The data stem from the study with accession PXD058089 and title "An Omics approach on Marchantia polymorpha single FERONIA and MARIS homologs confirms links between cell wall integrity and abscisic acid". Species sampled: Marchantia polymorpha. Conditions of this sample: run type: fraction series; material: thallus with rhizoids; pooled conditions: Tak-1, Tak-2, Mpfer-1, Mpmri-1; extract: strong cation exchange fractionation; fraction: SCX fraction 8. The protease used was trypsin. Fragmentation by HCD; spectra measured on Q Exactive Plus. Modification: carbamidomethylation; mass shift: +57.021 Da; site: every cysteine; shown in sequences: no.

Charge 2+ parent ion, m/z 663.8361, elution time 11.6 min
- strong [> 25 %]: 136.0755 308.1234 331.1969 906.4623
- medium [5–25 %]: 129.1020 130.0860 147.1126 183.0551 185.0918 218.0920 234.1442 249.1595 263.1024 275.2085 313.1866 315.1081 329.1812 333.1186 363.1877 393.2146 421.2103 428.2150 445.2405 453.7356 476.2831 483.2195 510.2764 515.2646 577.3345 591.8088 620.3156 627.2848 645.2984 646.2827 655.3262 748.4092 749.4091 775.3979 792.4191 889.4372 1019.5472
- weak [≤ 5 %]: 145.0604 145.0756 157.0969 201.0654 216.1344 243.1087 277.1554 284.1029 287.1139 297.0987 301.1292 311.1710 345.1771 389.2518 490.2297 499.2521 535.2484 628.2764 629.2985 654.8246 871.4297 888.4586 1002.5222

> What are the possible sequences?
SGYINQSTSNKK
Probability correct: 99%
Alternative assignments: none in contention

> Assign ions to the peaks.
{"136.0755": "imm Y", "308.1234": "b3", "906.4623": "y8", "147.1126": "y1", "510.2764": "y9²⁺", "1019.5472": "y9", "792.4191": "y7", "129.1020": "y1-H2O", "889.4372": "y8-NH3", "645.2984": "b6-H2O", "646.2827": "b6-NH3", "591.8088": "y10²⁺", "655.3262": "p-NH3²⁺", "453.7356": "y8²⁺", "130.0860": "y1-NH3", "249.1595": "internal-YI-CO", "476.2831": "y4", "775.3979": "y7-NH3", "620.3156": "y11²⁺", "577.3345": "y5", "393.2146": "a4", "275.2085": "y2", "421.2103": "b4", "1002.5222": "y9-NH3", "389.2518": "y3", "888.4586": "y8-H2O", "654.8246": "p-H2O²⁺", "535.2484": "b5", "243.1087": "internal-NQ", "277.1554": "internal-YI", "145.0604": "b2"}